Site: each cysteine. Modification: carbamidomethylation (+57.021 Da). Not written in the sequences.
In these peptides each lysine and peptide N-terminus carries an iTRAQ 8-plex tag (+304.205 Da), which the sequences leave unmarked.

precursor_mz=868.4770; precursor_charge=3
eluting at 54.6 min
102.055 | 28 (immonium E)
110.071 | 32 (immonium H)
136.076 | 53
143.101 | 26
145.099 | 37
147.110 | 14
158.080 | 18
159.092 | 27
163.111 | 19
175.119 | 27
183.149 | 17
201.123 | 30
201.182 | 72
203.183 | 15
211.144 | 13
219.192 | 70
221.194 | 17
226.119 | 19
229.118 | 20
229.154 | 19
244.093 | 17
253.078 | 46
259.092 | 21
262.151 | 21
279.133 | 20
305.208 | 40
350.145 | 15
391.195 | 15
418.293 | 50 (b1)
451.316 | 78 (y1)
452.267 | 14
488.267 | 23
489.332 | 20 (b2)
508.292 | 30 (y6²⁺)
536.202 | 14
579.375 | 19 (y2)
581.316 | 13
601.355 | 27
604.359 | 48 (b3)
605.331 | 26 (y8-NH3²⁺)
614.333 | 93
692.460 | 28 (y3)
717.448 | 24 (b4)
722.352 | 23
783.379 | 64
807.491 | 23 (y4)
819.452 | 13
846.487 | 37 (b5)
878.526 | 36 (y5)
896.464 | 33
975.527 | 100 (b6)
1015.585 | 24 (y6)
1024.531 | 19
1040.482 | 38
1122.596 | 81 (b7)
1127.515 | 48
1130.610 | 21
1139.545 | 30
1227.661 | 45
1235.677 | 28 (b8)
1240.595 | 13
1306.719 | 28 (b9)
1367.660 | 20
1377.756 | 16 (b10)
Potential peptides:
  LADLEEFIAAPNHADIQK | 0.99
Calculated monoisotopic mass: 2602.4216 Da | Matched intensity: 38% | Cleavages seen: 16 of 17 | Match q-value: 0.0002 | Observed mass: 2602.409 Da

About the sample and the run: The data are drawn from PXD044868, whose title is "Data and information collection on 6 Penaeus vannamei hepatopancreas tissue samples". Sample species: Penaeus vannamei. Sample details: material: hepatopancreas; treatment: white spot syndrome virus infection; time: 12 h post infection. Proteolysis: trypsin. Acquisition was done on Q Exactive HF.